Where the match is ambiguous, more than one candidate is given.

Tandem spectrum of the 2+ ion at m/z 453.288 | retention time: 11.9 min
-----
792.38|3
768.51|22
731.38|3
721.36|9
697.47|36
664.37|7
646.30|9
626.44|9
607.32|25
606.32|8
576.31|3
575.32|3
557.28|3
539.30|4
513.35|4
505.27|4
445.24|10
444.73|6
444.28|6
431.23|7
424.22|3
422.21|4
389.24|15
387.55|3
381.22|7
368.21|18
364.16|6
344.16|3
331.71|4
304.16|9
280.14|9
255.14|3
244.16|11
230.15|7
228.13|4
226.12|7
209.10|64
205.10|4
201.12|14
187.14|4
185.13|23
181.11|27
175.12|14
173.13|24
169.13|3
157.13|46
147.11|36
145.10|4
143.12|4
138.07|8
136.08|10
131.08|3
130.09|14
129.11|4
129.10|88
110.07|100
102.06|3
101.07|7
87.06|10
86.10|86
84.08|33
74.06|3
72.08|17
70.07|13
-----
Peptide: HAAILRPK
P(correct): 0.50
Alternatives: HAALIRPK, 0.50
These differ only by I and L, which have the same mass.
Measured neutral mass: 904.561 Da
Annotation, taking the likeliest candidate:
70.07: P immonium
84.08: K-NH3 immonium
86.10: L/I immonium
110.07: H immonium
129.10: y1-H2O
129.11: R immonium
130.09: y1-NH3
147.11: y1
157.13: int AI-CO
181.11: a2
185.13: int AI
209.10: b2
244.16: y2
280.14: b3
331.71: b6++
444.28: precursor-H2O++
513.35: y4
626.44: y5
697.47: y6
768.51: y7

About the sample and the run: Digestion protease: trypsin.